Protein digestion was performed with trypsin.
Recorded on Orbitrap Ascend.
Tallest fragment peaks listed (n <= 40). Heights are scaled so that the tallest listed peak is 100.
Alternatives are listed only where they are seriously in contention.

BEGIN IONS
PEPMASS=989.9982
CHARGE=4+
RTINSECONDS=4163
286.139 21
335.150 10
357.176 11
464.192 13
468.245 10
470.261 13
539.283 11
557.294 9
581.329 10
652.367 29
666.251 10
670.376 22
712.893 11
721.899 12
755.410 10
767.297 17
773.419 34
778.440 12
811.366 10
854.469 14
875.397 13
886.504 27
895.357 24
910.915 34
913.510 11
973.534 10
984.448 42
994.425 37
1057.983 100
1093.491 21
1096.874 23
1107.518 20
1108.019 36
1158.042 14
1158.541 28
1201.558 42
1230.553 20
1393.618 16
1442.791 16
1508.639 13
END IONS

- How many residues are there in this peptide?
  Peptide length = 35 residues.

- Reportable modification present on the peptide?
  Yes, report carbamidomethylation on C34.

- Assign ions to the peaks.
  335.150  y(2)+ +C[Carbamidomethyl]R
464.192  y(3)+ +E
666.251  y(5)+ +SD
767.297  y(6)+ +T
895.357  y(7)+ +Q
994.425  y(8)+ +V
1093.491  y(9)+ +V
1230.553  y(10)+ +H
1393.618  y(11)+ +Y
1508.639  y(12)+ +D
811.366  y(13)++ +L
875.397  y(14)++ +Q
910.915  y(15)++ +A
984.448  y(16)++ +F
1057.983  y(17)++ +F
1107.518  y(18)++ +V
1158.042  y(19)++ +T
1201.558  y(20)++ +S
286.139  b(3)+ +LGD
470.261  b(5)+ +LA
557.294  b(6)+ +S
670.376  b(7)+ +I
1442.791  b(14)+
721.899  b(14)++
778.440  b(15)++ +I
539.283  b(6)-H2O+
652.367  b(7)-H2O+
712.893  b(14)-H2O++
357.176  int. QLD
1108.019  y(18)++ isotope
1158.541  y(19)++ isotope

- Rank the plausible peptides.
  * LGDLASIPIKFDTAISTVFFAQLDYHVVQTSDEC[Carbamidomethyl]R (0.99)

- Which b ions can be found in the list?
  b3, b5, b6, b7, b14 and b15.

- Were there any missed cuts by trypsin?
  1 missed: after K10.